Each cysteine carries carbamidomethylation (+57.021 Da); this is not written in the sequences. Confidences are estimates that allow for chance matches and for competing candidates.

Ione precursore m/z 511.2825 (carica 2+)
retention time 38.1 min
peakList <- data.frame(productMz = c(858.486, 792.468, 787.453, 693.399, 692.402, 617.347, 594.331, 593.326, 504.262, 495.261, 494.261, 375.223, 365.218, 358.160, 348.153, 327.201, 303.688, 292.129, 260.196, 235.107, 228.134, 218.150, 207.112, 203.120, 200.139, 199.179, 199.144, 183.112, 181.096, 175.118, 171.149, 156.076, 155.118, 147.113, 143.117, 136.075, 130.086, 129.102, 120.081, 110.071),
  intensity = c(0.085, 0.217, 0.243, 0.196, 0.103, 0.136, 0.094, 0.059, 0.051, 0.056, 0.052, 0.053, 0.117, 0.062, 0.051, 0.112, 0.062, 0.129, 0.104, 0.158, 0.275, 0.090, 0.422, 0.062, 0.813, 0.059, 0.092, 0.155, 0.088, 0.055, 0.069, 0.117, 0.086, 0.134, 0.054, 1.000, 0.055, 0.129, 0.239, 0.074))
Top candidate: YAGILEDLK, confident, 99%
Mass error: +1.3 ppm | Cleavages seen: 8 of 8 | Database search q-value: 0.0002 | Observed mass: 1020.550 Da | Order taken from the database: none
Annotated peaks:
136.075  imm Y
207.112  a2
787.453  y7
235.107  b2
617.347  y5
147.113  y1
292.129  b3
129.102  y1-H2O
260.196  y2
858.486  y8
358.160  internal LED
130.086  y1-NH3
375.223  y3
504.262  y4

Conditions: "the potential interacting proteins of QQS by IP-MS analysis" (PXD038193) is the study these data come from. The sample is from Arabidopsis thaliana. Sample details: material: anthers; time: flower stage 12-15; genotype: QQS overexpression (35S:QQS-Flag); extract: anti-FLAG immunoprecipitation. Protease used: trypsin. Tandem mass spectra were obtained on LTQ by means of HCD fragmentation.